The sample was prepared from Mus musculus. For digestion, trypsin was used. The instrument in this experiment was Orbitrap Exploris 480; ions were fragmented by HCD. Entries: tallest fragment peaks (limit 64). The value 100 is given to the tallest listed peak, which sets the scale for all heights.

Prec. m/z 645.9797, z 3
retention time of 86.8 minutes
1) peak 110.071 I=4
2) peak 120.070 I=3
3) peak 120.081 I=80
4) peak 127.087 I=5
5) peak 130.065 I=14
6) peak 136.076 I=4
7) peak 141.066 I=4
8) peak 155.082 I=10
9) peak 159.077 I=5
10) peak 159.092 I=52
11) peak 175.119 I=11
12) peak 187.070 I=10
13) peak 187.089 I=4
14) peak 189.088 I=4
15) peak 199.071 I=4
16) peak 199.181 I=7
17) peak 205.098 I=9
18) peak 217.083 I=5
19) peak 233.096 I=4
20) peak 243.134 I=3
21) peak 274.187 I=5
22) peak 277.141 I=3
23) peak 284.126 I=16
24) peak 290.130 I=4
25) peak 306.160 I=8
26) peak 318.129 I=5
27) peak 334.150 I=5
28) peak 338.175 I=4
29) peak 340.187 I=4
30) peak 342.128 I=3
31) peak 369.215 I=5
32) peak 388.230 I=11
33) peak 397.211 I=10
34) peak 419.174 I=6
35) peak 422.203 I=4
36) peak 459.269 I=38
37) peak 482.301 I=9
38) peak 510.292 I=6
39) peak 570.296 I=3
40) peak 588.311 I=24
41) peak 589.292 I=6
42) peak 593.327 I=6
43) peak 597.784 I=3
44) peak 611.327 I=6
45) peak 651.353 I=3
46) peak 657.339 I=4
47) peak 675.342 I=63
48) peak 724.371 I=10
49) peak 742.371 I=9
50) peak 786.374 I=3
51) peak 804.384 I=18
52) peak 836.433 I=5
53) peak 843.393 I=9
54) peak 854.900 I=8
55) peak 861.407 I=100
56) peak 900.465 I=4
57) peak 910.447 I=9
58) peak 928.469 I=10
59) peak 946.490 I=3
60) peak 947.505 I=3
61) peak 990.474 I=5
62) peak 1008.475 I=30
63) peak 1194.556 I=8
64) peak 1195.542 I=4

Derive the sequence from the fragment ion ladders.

Given a precursor m/z of 645.9797 and a charge of 3+, the neutral mass equals 1934.917 Da.

y series read C-terminus first; origin at water plus a proton (19.018):
y1 175.119: +156.101 = R
y2 274.187: +99.068 = V
y3 388.230: +114.043 = N
y4 459.269: +71.039 = A
y5 588.311: +129.042 = E
y6 675.342: +87.031 = S
y7 804.384: +129.042 = E
y8 861.407: +57.023 = G
y9 1008.475: +147.068 = F
y10 1194.556: +186.081 = W
The whole peptide (MH+) lies 741.37 above the last y ion, matching an unresolved gap

b series, N-terminal residue first, counted from a proton (1.007):
b2 155.082: +154.075 = a mass that would fit G + P
b3 284.126: +129.044 = E
b4 397.211: +113.085 = L/I
b5 510.292: +113.081 = L/I
b ion 928.469: +418.177 = an unresolved gap

Between the cleavages of b 510.292 and y 1194.556, by the precursor mass: 232.08 = a mass that would fit M + T

These singly charged ions give only part of the sequence: [gap 154.075]ELL[gap 232.08]WFGESEANVR. Read L as L or I.

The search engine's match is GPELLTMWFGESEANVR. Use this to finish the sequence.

GP accounts for the 154.075 gap (calc. 154.074).
TM accounts for the 232.08 gap (calc. 232.088).
Total: 1934.920 Da calculated, 1934.917 Da from the precursor.

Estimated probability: 0.99
Annotated peaks: y8 (861.407) | immonium F (120.081) | y6 (675.342) | immonium W (159.092) | y4 (459.269) | y9 (1008.475) | y5 (588.311) | y7 (804.384) | b3 (284.126) | y3 (388.230) | y1 (175.119) | b8 (928.469) | internal-GE (187.070) | b7-H2O (724.371) | b2 (155.082) | b4 (397.211) | b8-H2O (910.447) | internal-FG (205.098) | a5 (482.301) | y8-H2O (843.393) | y10 (1194.556) | b5 (510.292) | internal-TMW (419.174) | b6-H2O (593.327) | y9-H2O (990.474) | a4 (369.215) | y2 (274.187) | a2 (127.087) | internal-ES (217.083) | internal-GE-CO (159.077) | internal-MW (318.129) | internal-PEL (340.187) | internal-ES-CO (189.088) | y8-H2O^2 (422.203) | y6^2 (338.175) | internal-MW-CO (290.130) | a8 (900.465) | y6-H2O (657.339) | internal-TM (233.096) | internal-ES-H2O (199.071) | internal-EL (243.134) | y10^2 (597.784) | y7-H2O (786.374) | y5-H2O (570.296)